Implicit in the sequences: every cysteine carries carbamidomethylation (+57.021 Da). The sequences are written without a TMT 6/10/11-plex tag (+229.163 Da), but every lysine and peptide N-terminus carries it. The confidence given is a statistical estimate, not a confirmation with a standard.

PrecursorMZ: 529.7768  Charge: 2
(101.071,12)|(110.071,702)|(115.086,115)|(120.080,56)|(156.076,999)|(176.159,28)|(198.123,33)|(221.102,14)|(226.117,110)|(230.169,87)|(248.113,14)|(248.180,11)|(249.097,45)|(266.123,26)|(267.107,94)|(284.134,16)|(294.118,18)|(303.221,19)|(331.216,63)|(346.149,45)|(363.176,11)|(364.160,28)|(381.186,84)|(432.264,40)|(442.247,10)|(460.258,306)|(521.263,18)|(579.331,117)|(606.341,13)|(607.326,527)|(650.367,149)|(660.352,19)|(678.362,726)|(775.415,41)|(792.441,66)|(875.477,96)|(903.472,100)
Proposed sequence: TEFAPQH
Assignment confidence: firm, 99%
Chemical formula: C45[13C]4H72N11[15N]O14
Protein match: Uncharacterized protein (NEMVEDRAFT_v1g243450, A7S7W7)
Neutral mass: 1057.539 Da
Order not shown by the fragments: none
Annotated peaks:
  156.076 y1
  678.362 b4
  110.071 immonium H
  607.326 b3
  460.258 b2
  650.367 a4
  579.331 a3
  226.117 int PQ
  903.472 b6
  875.477 a6
  267.107 y2-NH3
  230.169 whole tag
  381.186 y3
  331.216 b1
  120.080 immonium F
  775.415 b5
  432.264 a2
  198.123 int PQ-CO
  364.160 y3-NH3
  266.123 y2-H2O
  660.352 b4-H2O
  303.221 a1
  521.263 precursor-NH3^2+
  284.134 y2
  101.071 immonium Q
  363.176 y3-H2O
  442.247 b2-H2O

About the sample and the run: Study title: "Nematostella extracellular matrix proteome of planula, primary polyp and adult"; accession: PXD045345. This one is from Nematostella vectensis. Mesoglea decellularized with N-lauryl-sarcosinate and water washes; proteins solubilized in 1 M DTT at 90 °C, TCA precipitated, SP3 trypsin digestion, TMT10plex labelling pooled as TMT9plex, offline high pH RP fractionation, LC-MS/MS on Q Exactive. Experimental condition: material: decellularized mesoglea (extracellular matrix). Proteins were cut into peptides with trypsin. The experiment used Q Exactive as its mass spectrometer.